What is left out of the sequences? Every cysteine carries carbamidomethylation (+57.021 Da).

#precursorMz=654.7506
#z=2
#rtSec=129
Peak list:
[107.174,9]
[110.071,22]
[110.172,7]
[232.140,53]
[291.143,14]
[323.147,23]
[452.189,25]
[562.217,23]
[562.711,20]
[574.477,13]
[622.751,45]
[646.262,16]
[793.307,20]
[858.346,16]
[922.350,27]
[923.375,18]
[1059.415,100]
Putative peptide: GQHEM(ox)SEM(ox)DGR
Est. probability: 90%
Other possibilities: n/a
Modifications: oxidation on M5 and oxidation on M8
Molecular formula: C48H77N17O22S2
Theoretical neutral mass: 1307.4870 Da
Precursor error: -0.3 ppm
Explained intensity: 65%
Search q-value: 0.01
Neutral mass: 1307.487 Da
Fragment matches: 110.071 = immonium H; 232.140 = y2; 323.147 = b3; 452.189 = b4; 562.217 = y9 2+; 622.751 = p-CH4SO 2+; 1059.415 = y9-CH4SO

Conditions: Sample conditions: material: cells. enzyme=trypsin. Acquired on Orbitrap Fusion Lumos.